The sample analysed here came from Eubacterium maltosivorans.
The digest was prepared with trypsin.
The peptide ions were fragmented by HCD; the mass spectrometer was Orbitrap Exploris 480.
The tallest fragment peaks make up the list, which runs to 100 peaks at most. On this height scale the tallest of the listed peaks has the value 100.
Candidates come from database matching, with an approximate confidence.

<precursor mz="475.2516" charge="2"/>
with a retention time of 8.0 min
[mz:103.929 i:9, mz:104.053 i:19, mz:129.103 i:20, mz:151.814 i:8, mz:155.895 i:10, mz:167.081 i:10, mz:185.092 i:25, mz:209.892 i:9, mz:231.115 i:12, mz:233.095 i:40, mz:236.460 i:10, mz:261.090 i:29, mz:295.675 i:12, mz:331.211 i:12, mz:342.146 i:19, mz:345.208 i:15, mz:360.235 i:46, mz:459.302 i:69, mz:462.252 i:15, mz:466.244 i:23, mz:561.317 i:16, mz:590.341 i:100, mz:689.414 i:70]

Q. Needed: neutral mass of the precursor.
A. (m/z − 1.00728) × 2 = 948.489 Da.

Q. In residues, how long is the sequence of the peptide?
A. It contains 8 residues.

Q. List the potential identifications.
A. EMVMVGRK - 0.99

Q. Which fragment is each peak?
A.
360.235 y3
459.302 y4
590.341 y5
295.675 y5++
689.414 y6
345.208 y6++
261.090 b2
129.103 y1-H2O
342.146 b3-H2O
233.095 a2
466.244 parent-H2O++
231.115 int(MV)
104.053 immonium M

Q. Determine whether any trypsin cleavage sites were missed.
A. The sequence shows 1: after R7.

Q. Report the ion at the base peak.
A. Identity of m/z 590.341: y5 - the last 5 residues (MVGRK), charge 1+.